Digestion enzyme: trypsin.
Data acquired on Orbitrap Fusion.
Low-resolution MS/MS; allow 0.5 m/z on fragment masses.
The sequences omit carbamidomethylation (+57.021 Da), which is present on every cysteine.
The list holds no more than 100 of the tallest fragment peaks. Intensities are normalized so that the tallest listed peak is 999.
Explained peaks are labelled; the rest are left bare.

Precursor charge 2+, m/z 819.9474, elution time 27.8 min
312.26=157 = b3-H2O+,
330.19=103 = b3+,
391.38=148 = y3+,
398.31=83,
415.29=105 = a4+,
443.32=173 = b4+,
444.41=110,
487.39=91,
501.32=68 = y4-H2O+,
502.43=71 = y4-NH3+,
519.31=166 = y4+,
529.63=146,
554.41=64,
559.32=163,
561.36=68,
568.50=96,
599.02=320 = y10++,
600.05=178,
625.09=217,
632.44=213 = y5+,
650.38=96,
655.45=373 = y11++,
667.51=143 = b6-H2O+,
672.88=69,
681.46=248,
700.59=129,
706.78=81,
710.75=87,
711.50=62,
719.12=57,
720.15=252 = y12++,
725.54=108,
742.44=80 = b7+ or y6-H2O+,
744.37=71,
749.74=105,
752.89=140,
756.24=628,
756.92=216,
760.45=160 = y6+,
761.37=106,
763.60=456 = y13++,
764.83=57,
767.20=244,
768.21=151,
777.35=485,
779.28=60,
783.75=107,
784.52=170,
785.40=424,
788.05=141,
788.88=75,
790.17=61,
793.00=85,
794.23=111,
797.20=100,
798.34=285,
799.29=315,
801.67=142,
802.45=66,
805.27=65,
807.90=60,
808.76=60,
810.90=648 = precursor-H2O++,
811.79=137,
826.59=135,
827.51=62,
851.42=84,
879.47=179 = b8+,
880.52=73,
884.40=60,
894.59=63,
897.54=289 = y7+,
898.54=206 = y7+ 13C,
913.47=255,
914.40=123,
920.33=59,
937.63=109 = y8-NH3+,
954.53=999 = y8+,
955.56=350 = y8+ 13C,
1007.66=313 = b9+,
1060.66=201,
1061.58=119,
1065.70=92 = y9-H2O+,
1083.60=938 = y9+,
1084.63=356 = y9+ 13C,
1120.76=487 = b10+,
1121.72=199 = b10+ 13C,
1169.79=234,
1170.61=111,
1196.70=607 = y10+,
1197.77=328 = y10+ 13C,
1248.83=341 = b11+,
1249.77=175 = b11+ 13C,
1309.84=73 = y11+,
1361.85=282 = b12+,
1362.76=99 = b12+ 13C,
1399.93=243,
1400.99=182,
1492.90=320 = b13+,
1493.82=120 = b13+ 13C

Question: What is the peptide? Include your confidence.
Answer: ISEILEGHQIQLMK
Confidence in the match: 0.99

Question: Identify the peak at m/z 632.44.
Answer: m/z 632.44 is labelled y5+, which refers to the last 5 residues (IQLMK), charge 1+.